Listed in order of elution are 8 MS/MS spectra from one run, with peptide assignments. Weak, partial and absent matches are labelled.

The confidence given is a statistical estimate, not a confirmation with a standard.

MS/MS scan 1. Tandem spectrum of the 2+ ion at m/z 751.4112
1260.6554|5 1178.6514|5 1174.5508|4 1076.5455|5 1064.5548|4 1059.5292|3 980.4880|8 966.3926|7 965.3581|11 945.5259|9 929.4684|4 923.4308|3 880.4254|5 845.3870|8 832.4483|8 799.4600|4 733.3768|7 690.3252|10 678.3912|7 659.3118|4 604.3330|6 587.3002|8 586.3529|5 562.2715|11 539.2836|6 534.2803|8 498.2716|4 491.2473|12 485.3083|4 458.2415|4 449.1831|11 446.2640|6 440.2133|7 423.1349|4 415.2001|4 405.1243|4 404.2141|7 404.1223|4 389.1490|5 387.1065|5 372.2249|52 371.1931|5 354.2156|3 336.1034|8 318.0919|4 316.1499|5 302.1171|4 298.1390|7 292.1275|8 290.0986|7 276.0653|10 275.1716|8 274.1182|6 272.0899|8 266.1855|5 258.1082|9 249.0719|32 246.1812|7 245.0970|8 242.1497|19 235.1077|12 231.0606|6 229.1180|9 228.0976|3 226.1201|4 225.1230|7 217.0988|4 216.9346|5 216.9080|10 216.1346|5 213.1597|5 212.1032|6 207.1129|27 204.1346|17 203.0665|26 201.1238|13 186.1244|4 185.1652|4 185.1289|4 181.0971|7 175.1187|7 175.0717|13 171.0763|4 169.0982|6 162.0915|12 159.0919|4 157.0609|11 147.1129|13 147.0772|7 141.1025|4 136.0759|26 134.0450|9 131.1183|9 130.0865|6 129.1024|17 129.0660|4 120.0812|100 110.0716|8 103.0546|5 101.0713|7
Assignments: 147.0772 = y1 +Q, 404.2141 = y3 +KE, 491.2473 = y4 +S, 604.3330 = y5 +I, 733.3768 = y6 +E, 832.4483 = y7 +V, 945.5259 = y8 +I, 1260.6554 = y11 +ESV, 242.1497 = b2 +LQ, 371.1931 = b3 +E, 129.0660 = y1-H2O, 258.1082 = y2-H2O, 587.3002 = y5-NH3, 225.1230 = b2-NH3, 440.2133 = b4-H2O, 539.2836 = b5-H2O, 101.0713 = imm. Q
Suggested sequence: LQESVIVEISKEQ 0.90

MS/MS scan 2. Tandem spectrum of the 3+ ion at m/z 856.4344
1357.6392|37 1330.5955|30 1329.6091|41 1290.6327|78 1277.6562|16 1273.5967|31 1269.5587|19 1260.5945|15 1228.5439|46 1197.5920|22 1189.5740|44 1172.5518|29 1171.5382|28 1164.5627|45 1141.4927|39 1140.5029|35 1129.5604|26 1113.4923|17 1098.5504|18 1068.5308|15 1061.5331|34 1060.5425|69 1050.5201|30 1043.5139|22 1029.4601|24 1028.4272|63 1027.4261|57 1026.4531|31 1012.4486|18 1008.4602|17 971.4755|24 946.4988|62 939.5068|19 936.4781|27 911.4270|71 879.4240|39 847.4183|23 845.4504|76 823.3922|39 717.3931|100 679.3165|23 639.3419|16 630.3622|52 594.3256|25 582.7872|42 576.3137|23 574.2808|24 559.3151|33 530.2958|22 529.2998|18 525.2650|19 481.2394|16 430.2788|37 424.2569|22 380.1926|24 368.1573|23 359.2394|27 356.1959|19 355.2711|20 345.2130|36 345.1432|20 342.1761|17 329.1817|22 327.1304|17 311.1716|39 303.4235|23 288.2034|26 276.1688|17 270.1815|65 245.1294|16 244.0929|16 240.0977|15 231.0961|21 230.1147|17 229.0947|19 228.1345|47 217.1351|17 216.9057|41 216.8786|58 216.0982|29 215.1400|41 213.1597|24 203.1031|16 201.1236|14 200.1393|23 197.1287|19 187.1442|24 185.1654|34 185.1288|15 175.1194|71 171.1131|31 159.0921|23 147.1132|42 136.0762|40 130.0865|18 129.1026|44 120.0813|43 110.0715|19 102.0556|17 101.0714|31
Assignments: 175.1194 = y1 +R, 359.2394 = y3 +LA, 559.3151 = y5 +AE, 630.3622 = y6 +A, 946.4988 = y17^2, 216.0982 = b2 +QS, 329.1817 = b3 +L, 311.1716 = b3-H2O, 101.0714 = a1, 102.0556 = imm. E
Suggested sequence: QSLQAM[Oxidation]C[Carbamidomethyl]SSLGKEKQIMAAELAR picked at isotope +1 0.40; alternatively something unlisted 0.60

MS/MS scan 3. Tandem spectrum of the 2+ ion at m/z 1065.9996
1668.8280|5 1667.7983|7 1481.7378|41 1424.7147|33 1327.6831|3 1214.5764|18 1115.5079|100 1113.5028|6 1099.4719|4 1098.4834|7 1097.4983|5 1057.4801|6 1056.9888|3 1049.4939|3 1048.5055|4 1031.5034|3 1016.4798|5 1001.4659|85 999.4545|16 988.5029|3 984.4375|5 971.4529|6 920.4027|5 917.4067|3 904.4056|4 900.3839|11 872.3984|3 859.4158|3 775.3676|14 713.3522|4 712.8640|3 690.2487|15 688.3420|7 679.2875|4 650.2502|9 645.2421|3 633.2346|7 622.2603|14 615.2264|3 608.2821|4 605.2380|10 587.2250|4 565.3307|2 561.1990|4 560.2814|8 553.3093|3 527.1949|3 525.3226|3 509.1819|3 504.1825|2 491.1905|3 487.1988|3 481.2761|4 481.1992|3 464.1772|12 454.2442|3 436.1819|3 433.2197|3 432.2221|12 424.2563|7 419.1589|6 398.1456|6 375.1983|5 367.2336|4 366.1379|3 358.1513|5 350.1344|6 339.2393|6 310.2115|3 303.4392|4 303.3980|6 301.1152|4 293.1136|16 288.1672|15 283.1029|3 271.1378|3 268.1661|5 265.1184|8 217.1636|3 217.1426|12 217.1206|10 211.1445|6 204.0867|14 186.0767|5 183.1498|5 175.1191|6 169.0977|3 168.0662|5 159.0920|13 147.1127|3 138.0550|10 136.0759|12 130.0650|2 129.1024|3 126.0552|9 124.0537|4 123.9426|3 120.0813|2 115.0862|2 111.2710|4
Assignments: 175.1191 = y1 +R, 288.1672 = y2 +P[Oxidation], 375.1983 = y3 +S, 432.2221 = y4 +G, 560.2814 = y5 +Q, 688.3420 = y6 +Q, 775.3676 = y7 +S, 904.4056 = y8 +E, 1001.4659 = y9 +P, 1115.5079 = y10 +N, 1214.5764 = y11 +V, 1424.7147 = y13 +PL, 712.8640 = y13^2, 1481.7378 = y14 +G, 1667.7983 = y15 +W, 293.1136 = b2 +YE, 350.1344 = b3 +G, 464.1772 = b4 +N, 650.2502 = b5 +W, 917.4067 = b8 +GPL, 1016.4798 = b9 +V, 271.1378 = y2-NH3, 984.4375 = y9-NH3, 1097.4983 = y10-H2O, 1098.4834 = y10-NH3, 633.2346 = b5-NH3, 690.2487 = b6-NH3, 900.3839 = b8-NH3, 999.4545 = b9-NH3, 1113.5028 = b10-NH3, 265.1184 = a2, 436.1819 = a4, 622.2603 = a5, 1056.9888 = precursor-H2O^2, 1057.4801 = precursor-NH3^2, 183.1498 = int PL-CO, 211.1445 = int PL, 268.1661 = int GPL, 283.1029 = int EGN-H2O, 301.1152 = int EGN, 310.2115 = int PLV, 358.1513 = int GNW, 367.2336 = int GPLV, 424.2563 = int PLVN, 454.2442 = int WGPL, 136.0759 = imm. Y, 159.0920 = imm. W
Suggested sequence: YEGNWGPLVNPESQQGSP[Oxidation]R 0.90

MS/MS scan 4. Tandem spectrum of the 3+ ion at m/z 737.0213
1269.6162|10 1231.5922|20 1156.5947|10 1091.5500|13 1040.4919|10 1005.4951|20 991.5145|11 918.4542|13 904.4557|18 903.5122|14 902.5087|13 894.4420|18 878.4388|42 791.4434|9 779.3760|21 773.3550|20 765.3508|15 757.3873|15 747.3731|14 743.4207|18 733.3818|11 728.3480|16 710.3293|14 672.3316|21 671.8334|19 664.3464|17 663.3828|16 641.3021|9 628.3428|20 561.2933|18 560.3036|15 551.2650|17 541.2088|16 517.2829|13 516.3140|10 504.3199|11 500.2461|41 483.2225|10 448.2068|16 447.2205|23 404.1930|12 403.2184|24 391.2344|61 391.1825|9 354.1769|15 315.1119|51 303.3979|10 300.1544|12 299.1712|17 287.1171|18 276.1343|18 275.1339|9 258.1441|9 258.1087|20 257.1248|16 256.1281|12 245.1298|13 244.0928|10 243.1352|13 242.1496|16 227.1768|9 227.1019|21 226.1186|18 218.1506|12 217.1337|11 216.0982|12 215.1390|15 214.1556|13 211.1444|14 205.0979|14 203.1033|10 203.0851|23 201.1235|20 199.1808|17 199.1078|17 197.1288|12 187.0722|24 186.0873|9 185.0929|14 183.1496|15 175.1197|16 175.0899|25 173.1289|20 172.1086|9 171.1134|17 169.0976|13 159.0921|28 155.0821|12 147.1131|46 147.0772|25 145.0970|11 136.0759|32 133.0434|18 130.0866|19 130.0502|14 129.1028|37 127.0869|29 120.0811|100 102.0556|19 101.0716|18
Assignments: 147.0772 = y1 +Q, 275.1339 = y2 +Q, 500.2461 = y4 +PQ, 628.3428 = y5 +K, 757.3873 = y6 +E, 904.4557 = y7 +F, 1005.4951 = y8 +T, 1231.5922 = y10 +PE, 773.3550 = y13^2 +PGC[Carbamidomethyl], 242.1496 = b3 +GAI, 299.1712 = b4 +G, 517.2829 = b6 +FA, 664.3464 = b7 +F, 130.0502 = y1-NH3, 257.1248 = y2-H2O, 258.1087 = y2-NH3, 483.2225 = y4-NH3, 101.0716 = a2, 214.1556 = a3, 276.1343 = int GFA, 315.1119 = int PGC[Carbamidomethyl], 354.1769 = int PQQ, 541.2088 = int PGC[Carbamidomethyl]PE, 102.0556 = imm. E, 120.0811 = imm. F, 133.0434 = imm. C(cam)
Suggested sequence: GAIGFAFPGC[Carbamidomethyl]PETFEKPQQQ 0.99

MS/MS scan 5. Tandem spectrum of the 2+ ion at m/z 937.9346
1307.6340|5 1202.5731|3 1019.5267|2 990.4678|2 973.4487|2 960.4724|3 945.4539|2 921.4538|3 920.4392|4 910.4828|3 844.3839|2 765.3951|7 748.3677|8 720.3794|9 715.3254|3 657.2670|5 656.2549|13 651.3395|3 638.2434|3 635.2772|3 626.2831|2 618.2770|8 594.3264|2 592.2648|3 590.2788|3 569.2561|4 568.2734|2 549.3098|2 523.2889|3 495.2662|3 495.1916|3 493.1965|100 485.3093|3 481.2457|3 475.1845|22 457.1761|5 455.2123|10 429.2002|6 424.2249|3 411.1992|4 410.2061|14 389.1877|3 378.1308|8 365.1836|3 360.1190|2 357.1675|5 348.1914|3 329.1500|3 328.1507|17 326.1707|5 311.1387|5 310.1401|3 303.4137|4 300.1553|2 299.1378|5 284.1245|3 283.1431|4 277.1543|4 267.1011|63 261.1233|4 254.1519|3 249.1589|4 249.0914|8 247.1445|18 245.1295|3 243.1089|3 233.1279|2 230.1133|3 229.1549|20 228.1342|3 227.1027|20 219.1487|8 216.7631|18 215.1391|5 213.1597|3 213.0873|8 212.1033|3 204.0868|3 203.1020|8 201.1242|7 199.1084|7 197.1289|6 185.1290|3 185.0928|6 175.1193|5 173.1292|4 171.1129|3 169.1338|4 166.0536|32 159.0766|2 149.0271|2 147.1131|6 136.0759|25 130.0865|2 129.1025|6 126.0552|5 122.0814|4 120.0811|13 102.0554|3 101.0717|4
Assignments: 166.0536 = y1 +M[Oxidation], 267.1011 = y2 +T, 493.1965 = y4 +PE, 656.2549 = y5 +Y, 247.1445 = b2 +VF, 410.2061 = b3 +Y, 523.2889 = b4 +L, 594.3264 = b5 +A, 651.3395 = b6 +G, 765.3951 = b7 +N, 203.1020 = y2-CH4SO, 249.0914 = y2-H2O, 378.1308 = y3-H2O, 429.2002 = y4-CH4SO, 475.1845 = y4-H2O, 592.2648 = y5-CH4SO, 638.2434 = y5-H2O, 748.3677 = b7-NH3, 1202.5731 = b11-NH3, 219.1487 = a2, 185.0928 = int PD-CO, 185.1290 = int LA, 199.1084 = int PE-CO, 212.1033 = int NP, 213.0873 = int PD, 227.1027 = int PE, 233.1279 = int YP-CO, 243.1089 = int AGN, 249.1589 = int YL-CO, 261.1233 = int YP, 277.1543 = int YL, 283.1431 = int FY-CO, 310.1401 = int PET-H2O, 311.1387 = int FY, 326.1707 = int PDI, 328.1507 = int PET, 348.1914 = int YLA, 424.2249 = int FYL, 455.2123 = int PDIE, 618.2770 = int PDIEY, 715.3254 = int PDIEYP, 102.0554 = imm. E, 120.0811 = imm. F, 136.0759 = imm. Y
Suggested sequence: VFYLAGNPDIEYPETM[Oxidation] 0.99

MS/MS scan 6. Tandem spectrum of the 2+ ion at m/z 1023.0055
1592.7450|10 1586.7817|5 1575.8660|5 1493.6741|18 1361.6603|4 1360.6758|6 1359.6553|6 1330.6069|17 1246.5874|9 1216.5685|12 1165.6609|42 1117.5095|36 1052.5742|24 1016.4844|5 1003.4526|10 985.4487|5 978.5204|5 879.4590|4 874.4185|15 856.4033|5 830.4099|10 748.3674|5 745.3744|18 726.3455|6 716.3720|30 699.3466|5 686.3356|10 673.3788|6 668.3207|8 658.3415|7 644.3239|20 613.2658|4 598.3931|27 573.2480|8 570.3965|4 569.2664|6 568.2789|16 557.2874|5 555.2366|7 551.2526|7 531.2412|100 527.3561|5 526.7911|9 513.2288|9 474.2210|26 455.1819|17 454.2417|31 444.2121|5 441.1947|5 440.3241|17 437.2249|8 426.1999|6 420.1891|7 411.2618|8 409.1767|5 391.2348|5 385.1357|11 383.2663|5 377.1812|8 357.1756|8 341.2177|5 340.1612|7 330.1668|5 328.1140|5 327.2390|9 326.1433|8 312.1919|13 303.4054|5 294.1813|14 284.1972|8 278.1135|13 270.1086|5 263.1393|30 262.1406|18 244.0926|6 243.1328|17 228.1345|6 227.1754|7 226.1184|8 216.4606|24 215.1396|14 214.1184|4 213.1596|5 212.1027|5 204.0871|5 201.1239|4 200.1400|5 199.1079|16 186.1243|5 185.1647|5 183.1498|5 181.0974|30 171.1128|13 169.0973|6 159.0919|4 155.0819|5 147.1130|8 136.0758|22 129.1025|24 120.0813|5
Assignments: 263.1393 = y2 +PF, 391.2348 = y3 +K, 716.3720 = y6 +PNN, 830.4099 = y7 +N, 1016.4844 = y8 +W, 1246.5874 = y10 +ET, 1359.6553 = y11 +I, 1586.7817 = y14 +GGL, 243.1328 = b2 +IE, 330.1668 = b3 +S, 573.2480 = b6 +EGG, 686.3356 = b7 +L, 699.3466 = y6-NH3, 441.1947 = b4-H2O, 555.2366 = b6-H2O, 668.3207 = b7-H2O, 215.1396 = a2, 658.3415 = a7, 120.0813 = imm. F, 159.0919 = imm. W
Suggested sequence: IESEGGLIETWNPNNKPF 0.99

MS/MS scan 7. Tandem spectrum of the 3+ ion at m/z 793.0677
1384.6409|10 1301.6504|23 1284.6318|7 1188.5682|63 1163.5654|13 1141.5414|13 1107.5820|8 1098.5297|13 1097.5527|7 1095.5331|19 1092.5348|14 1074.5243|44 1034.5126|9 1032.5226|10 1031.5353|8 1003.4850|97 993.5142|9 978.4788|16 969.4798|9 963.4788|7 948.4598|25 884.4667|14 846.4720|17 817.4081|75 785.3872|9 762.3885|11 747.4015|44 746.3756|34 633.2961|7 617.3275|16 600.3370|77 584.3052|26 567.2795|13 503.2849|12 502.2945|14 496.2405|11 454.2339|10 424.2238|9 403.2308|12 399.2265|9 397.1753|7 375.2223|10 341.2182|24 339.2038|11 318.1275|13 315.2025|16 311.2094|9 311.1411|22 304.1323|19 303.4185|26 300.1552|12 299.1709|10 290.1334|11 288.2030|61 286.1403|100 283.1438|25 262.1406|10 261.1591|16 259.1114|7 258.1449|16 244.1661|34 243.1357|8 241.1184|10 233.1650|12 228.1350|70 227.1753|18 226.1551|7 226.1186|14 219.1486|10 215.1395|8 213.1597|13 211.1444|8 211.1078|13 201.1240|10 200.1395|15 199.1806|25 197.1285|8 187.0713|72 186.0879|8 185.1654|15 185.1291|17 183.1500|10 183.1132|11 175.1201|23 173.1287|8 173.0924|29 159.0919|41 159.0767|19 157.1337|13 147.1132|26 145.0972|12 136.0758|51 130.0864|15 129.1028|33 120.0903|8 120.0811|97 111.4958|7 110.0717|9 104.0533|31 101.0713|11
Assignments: -
Suggested sequence: unassigned

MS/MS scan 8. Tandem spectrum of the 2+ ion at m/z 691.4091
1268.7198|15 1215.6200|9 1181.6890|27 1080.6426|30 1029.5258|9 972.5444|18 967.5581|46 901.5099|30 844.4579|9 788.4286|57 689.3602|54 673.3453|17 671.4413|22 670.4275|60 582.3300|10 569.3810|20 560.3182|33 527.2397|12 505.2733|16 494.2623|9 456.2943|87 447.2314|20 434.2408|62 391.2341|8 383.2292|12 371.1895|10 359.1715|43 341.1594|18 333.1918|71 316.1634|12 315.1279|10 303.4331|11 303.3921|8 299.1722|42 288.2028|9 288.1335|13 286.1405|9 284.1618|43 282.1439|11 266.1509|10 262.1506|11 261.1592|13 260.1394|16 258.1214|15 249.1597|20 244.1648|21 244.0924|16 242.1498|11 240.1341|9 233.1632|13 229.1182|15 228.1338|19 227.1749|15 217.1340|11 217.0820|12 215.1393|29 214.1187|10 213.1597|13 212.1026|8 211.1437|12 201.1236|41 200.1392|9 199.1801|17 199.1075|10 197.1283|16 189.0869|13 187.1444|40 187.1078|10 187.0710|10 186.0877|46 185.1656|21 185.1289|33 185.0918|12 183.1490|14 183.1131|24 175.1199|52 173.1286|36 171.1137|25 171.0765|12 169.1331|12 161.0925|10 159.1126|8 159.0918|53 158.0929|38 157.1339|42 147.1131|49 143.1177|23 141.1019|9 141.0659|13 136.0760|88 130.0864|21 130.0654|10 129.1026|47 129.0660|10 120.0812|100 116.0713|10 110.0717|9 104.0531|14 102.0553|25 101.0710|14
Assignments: 175.1199 = y1 +R, 288.2028 = y2 +L, 456.2943 = y4 +PA, 569.3810 = y5 +L, 670.4275 = y6 +T, 967.5581 = y9 +N[Ammonia-loss]SL, 1080.6426 = y10 +L, 1181.6890 = y11 +T, 1268.7198 = y12 +S, 201.1236 = b2 +IS, 158.0929 = y1-NH3, 183.1131 = b2-H2O, 284.1618 = b3-H2O, 494.2623 = b5-H2O, 173.1286 = a2, 383.2292 = int TLPA
Suggested sequence: ISTLN[Ammonia-loss]SLTLPALR 0.75; alternatively something unlisted 0.25

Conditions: Enzymatic digestion was performed using trypsin. Fragmentation used: HCD.